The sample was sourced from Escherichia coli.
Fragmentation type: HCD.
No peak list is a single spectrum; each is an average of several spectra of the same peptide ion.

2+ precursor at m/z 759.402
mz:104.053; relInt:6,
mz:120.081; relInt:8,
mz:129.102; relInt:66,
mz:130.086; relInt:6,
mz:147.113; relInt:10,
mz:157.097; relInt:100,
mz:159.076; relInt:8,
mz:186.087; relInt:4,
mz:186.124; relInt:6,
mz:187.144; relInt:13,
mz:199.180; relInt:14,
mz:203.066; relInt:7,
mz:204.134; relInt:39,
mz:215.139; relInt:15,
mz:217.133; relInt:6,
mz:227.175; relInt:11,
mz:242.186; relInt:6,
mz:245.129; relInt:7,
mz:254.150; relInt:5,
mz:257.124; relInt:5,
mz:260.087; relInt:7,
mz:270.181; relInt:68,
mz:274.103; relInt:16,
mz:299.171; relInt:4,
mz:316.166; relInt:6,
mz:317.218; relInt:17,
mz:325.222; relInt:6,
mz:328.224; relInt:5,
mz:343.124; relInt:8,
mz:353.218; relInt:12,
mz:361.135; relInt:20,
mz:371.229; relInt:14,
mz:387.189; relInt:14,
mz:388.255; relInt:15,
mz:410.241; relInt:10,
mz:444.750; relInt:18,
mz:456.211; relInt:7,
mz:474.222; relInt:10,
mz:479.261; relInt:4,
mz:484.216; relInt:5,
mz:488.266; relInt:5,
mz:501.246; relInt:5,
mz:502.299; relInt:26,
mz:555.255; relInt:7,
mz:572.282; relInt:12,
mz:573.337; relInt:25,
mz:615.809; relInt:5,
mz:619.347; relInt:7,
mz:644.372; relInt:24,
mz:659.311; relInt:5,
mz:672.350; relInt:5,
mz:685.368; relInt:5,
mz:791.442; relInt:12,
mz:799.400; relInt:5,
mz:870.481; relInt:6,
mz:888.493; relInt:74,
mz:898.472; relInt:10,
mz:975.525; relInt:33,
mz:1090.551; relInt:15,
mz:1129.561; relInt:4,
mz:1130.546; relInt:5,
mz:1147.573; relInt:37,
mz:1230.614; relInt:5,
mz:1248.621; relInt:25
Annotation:
ion	m/z
Imm-F	120.081
a1	129.102
y1-NH3	130.086
y1	147.113
b1	157.097
int. TG	159.076
int. AN	186.087
y2-H2O	186.124
int. LT-CO	187.144
int. DS	203.066
y2	204.134
int. LT	215.139
int. PF-CO	217.133
a2	242.186
int. PF	245.129
int. AAN	257.124
int. GDS	260.087
b2	270.181
int. TGD	274.103
int. NAL	299.171
int. PFA	316.166
y3	317.218
b3-H2O	353.218
int. TGDS	361.135
b3	371.229
int. LTGD	387.189
y4	388.255
b4-H2O	410.241
y9²⁺	444.750
y10-H2O²⁺	479.261
y10²⁺	488.266
int. PFAAN	501.246
y5	502.299
int. PFAANA	572.282
y6	573.337
y13-H2O²⁺	615.809
y7	644.372
y14-H2O²⁺	672.350
y8	791.442
y9	888.493
y10	975.525
y11	1090.551
y12-H2O	1129.561
b11	1130.546
y12	1147.573
y13-H2O	1230.614
y13	1248.621
Possible peptides:
#1 (+57.02)-VLTGDSPFAANALGK | very high
Calculated monoisotopic mass: 1516.7886 Da
Cleavages seen: 14 of 14
Residues the ladder does not order: none